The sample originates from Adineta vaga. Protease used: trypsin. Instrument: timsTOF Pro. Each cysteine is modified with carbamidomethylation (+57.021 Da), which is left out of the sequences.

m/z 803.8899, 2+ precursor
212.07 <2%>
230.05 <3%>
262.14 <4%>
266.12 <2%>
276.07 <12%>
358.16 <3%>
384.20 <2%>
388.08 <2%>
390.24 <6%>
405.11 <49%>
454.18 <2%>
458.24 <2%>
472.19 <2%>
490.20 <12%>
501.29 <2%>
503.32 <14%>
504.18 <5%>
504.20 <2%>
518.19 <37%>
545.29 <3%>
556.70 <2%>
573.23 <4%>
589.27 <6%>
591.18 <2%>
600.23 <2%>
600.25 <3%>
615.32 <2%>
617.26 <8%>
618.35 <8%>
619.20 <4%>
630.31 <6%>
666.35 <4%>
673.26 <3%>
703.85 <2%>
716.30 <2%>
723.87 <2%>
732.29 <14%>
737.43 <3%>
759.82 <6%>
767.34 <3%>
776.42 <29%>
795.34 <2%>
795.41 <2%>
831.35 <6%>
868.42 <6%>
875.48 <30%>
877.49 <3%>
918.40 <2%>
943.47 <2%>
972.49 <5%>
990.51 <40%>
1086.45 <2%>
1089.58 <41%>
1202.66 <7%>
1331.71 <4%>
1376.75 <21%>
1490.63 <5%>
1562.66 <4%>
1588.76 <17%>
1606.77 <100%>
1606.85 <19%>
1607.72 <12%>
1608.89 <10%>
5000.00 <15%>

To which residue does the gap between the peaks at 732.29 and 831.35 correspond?
The residue matching the gap of 99.06 is valine (V), residue mass 99.07.

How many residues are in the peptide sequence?
Residues: 14.

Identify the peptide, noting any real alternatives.
CDELVDVSADIKDK, probability 99%

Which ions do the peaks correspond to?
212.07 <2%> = ?
230.05 <3%> = ?
262.14 <4%> = ?
266.12 <2%> = ?
276.07 <12%> = b2
358.16 <3%> = internal-DEL
384.20 <2%> = ?
388.08 <2%> = ?
390.24 <6%> = y3
405.11 <49%> = b3
454.18 <2%> = ?
458.24 <2%> = ?
472.19 <2%> = ?
490.20 <12%> = a4
501.29 <2%> = ?
503.32 <14%> = y4
504.18 <5%> = ?
504.20 <2%> = ?
518.19 <37%> = b4
545.29 <3%> = y10^2+
556.70 <2%> = ?
573.23 <4%> = ?
589.27 <6%> = a5
591.18 <2%> = ?
600.23 <2%> = ?
600.25 <3%> = ?
615.32 <2%> = ?
617.26 <8%> = b5
618.35 <8%> = y5
619.20 <4%> = ?
630.31 <6%> = ?
666.35 <4%> = y12^2+
673.26 <3%> = ?
703.85 <2%> = ?
716.30 <2%> = ?
723.87 <2%> = y13^2+
732.29 <14%> = b6
737.43 <3%> = ?
759.82 <6%> = ?
767.34 <3%> = ?
776.42 <29%> = y7
795.34 <2%> = ?
795.41 <2%> = ?
831.35 <6%> = b7
868.42 <6%> = ?
875.48 <30%> = y8
877.49 <3%> = ?
918.40 <2%> = b8
943.47 <2%> = ?
972.49 <5%> = y9-H2O
990.51 <40%> = y9
1086.45 <2%> = b10-H2O
1089.58 <41%> = y10
1202.66 <7%> = y11
1331.71 <4%> = y12
1376.75 <21%> = ?
1490.63 <5%> = ?
1562.66 <4%> = ?
1588.76 <17%> = ?
1606.77 <100%> = p
1606.85 <19%> = ?
1607.72 <12%> = ?
1608.89 <10%> = ?
5000.00 <15%> = ?

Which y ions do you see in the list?
y3, y4, y5, y7, y8, y9, y10, y11, y12 and y13.

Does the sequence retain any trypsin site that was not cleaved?
After K12; 1 in total.

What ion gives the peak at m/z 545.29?
That's y10^2+ at m/z 545.29, in other words the last 10 residues (VDVSADIKDK), charge 2+.